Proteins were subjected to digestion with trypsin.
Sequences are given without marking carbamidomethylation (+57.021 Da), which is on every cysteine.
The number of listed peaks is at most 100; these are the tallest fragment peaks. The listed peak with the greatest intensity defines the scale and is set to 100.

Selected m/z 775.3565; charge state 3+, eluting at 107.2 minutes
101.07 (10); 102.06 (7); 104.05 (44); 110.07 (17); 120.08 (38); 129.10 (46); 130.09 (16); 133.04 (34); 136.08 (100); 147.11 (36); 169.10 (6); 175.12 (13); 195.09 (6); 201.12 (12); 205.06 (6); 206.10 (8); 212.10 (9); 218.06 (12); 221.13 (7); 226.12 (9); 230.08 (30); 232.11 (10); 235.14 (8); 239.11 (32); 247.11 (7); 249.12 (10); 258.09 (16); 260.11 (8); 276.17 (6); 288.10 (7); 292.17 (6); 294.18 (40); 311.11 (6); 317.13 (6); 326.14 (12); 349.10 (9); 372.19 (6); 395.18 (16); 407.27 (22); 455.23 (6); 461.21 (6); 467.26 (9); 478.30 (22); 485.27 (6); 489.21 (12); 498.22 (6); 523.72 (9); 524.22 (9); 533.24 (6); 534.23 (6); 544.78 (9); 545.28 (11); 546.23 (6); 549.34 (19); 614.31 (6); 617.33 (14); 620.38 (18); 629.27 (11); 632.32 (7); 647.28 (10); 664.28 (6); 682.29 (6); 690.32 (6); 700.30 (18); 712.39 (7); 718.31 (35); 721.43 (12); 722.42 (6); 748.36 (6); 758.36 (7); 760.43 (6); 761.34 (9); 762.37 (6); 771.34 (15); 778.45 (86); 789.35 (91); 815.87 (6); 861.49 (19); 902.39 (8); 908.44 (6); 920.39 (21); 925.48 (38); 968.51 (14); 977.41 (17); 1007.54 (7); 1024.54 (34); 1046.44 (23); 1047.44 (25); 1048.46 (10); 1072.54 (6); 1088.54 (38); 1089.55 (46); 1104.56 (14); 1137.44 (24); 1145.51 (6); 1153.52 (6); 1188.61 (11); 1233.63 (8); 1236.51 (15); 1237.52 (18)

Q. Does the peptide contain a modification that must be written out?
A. Yes, it has oxidation on M14.

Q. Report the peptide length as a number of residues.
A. Peptide length = 22 residues.

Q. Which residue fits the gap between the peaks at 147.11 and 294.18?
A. Between the peaks lies a gap of 147.07, matching phenylalanine (F), for which the residue mass is 147.07.

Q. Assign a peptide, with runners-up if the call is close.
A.
  THSYGTAAMGCVYM[Oxidation]GTAAALFK [confident]

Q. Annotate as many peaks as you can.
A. {"104.05": "immonium M", "110.07": "immonium H", "120.08": "immonium F", "129.10": "y1-H2O", "130.09": "y1-NH3", "133.04": "immonium C(cam)", "136.08": "immonium Y", "147.11": "y1", "205.06": "internal-M[Oxidation]G", "218.06": "internal-GC", "232.11": "internal-CV-CO", "239.11": "b2", "260.11": "internal-CV", "276.17": "y2-H2O", "294.18": "y2", "311.11": "internal-YM[Oxidation]", "317.13": "internal-GCV", "326.14": "b3", "349.10": "internal-MGC", "395.18": "b8++", "407.27": "y3", "478.30": "y4", "489.21": "b4", "544.78": "y10++", "545.28": "y10++ isotope", "546.23": "b5", "549.34": "y5", "620.38": "y6", "629.27": "b6-H2O", "647.28": "b6", "690.32": "a7", "718.31": "b7", "721.43": "y7", "760.43": "y8-H2O", "771.34": "b8-H2O", "778.45": "y8", "789.35": "b8", "861.49": "y9-CH4SO", "902.39": "b9-H2O", "920.39": "b9", "925.48": "y9", "977.41": "b10", "1024.54": "y10-CH4SO", "1088.54": "y10", "1089.55": "y10 isotope", "1137.44": "b11", "1236.51": "b12", "1237.52": "b12 isotope"}

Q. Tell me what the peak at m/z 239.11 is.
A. The m/z 239.11 peak is b2, meaning the first 2 residues (TH), charge 1+.

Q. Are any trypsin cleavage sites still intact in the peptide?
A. Zero missed sites.